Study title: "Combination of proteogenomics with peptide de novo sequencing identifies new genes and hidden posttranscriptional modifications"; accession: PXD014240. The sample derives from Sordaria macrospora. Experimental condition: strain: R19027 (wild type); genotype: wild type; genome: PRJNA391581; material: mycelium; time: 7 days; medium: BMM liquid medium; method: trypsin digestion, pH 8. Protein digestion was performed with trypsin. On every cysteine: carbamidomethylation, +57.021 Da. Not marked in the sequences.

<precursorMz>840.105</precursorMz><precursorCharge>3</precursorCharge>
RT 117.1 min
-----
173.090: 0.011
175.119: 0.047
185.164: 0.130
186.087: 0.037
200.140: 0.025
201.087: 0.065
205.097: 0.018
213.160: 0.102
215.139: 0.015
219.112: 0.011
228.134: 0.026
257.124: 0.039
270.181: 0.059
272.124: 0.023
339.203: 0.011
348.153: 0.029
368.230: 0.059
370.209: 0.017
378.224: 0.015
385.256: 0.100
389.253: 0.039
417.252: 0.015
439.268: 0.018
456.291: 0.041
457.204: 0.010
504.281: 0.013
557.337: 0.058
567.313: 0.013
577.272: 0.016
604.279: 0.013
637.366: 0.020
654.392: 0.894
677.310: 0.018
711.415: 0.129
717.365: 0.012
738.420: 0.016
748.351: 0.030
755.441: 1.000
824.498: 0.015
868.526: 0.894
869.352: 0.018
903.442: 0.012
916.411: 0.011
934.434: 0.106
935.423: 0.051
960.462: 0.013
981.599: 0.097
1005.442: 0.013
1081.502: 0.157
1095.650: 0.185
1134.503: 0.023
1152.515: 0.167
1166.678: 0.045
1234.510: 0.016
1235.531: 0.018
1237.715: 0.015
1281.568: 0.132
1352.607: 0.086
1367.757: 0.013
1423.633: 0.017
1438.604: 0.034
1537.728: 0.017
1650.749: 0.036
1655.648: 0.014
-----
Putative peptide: VLGFSDEWFAEAANLITPTAPIR
Match confidence: 0.99
Not ruled out: none found
Elemental formula: C117H176N28O34
Matched intensity: 92%
Backbone bonds with an ion: 19 of 22
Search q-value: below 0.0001
From protein: allantoicase (SMACR_02497, A0A8S8ZGK0)
Neutral mass: 2517.293 Da
Annotated peaks:
| m/z | ion |
|---|---|
| 175.119 | y1 +R |
| 385.256 | y3 +PI |
| 456.291 | y4 +A |
| 557.337 | y5 +T |
| 654.392 | y6 +P |
| 755.441 | y7 +T |
| 378.224 | y7++ |
| 868.526 | y8 +I |
| 981.599 | y9 +L |
| 1095.650 | y10 +N |
| 1166.678 | y11 +A |
| 1237.715 | y12 +A |
| 213.160 | b2 +VL |
| 270.181 | b3 +G |
| 417.252 | b4 +F |
| 504.281 | b5 +S |
| 748.351 | b7 +DE |
| 934.434 | b8 +W |
| 1081.502 | b9 +F |
| 1152.515 | b10 +A |
| 1281.568 | b11 +E |
| 1352.607 | b12 +A |
| 1423.633 | b13 +A |
| 1650.749 | b15 +NL |
| 368.230 | y3-NH3 |
| 439.268 | y4-NH3 |
| 637.366 | y6-NH3 |
| 738.420 | y7-NH3 |
| 916.411 | b8-H2O |
| 1134.503 | b10-H2O |
| 185.164 | a2 |
| 389.253 | a4 |
| 173.090 | internal TA |
| 186.087 | internal AN |
| 200.140 | internal NL-CO |
| 201.087 | internal AE |
| 205.097 | internal GF |
| 215.139 | internal IT |
| 219.112 | internal FA |
| 228.134 | internal NL |
| 257.124 | internal AAN |
| 272.124 | internal AEA |
| 348.153 | internal FAE |
| 370.209 | internal AANL |